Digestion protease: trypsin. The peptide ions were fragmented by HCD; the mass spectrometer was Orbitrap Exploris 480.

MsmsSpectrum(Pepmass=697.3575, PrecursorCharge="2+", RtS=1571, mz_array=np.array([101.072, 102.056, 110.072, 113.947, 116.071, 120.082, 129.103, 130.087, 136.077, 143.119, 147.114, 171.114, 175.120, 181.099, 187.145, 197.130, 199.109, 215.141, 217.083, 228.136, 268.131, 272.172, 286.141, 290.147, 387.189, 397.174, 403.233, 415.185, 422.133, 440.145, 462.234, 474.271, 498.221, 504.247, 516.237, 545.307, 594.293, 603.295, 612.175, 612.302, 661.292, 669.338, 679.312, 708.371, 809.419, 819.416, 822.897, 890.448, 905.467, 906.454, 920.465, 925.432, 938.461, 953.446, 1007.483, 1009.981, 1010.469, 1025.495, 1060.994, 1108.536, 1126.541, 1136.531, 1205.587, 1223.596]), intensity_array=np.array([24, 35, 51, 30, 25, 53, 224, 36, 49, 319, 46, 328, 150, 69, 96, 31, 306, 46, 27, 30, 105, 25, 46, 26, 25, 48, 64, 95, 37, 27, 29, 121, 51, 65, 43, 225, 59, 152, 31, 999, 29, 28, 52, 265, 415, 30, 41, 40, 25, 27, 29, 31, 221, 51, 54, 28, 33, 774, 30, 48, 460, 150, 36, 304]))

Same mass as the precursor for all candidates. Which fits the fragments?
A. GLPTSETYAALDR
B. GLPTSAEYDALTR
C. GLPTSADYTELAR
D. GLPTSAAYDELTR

Option A, GLPTSETYAALDR. Matches (b and y ions) = 13 for A, 7 for B, 7 for C and 7 for D.

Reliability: 99%
Assigned peaks:
| m/z | ion |
|---|---|
| 102.06 | immonium E |
| 136.08 | immonium Y |
| 143.12 | a2 |
| 171.11 | b2 |
| 175.12 | y1 |
| 181.10 | internal PT-18 |
| 199.11 | internal PT |
| 217.08 | internal SE |
| 268.13 | internal PTS-18 |
| 286.14 | internal PTS |
| 290.15 | y2 |
| 403.23 | y3 |
| 415.19 | internal PTSE |
| 474.27 | y4 |
| 504.25 | y9-18^2 |
| 545.31 | y5 |
| 603.30 | y11-18^2 |
| 612.30 | y11^2 |
| 708.37 | y6 |
| 809.42 | y7 |
| 938.46 | y8 |
| 1007.48 | y9-18 |
| 1025.50 | y9 |
| 1108.54 | y10-18 |
| 1126.54 | y10 |
| 1205.59 | y11-18 |
| 1223.60 | y11 |